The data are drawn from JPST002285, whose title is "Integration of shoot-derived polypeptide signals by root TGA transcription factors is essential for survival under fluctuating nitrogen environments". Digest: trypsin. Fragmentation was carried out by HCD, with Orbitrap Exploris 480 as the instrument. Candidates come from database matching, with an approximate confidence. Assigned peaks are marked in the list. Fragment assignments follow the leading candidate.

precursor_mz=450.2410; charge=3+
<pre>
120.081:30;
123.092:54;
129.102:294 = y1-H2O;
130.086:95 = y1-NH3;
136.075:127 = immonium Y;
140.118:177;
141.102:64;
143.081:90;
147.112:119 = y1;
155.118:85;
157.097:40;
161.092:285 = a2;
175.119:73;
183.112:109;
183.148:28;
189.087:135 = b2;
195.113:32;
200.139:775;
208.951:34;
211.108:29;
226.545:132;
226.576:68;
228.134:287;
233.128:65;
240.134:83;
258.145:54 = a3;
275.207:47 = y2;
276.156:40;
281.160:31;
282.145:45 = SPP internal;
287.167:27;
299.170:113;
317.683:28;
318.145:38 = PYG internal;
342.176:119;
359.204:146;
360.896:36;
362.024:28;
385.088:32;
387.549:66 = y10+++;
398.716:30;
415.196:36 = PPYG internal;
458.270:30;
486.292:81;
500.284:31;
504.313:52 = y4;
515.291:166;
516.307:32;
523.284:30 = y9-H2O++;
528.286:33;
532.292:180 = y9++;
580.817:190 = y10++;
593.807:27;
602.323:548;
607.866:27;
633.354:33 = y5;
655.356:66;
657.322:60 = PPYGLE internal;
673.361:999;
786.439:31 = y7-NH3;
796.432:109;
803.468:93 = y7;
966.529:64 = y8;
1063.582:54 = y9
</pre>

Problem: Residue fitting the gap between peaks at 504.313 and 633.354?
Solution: The peaks are 129.041 apart, matching glutamate (E) with residue mass 129.043.

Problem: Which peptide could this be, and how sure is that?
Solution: TSPPYGLETQKK 0.99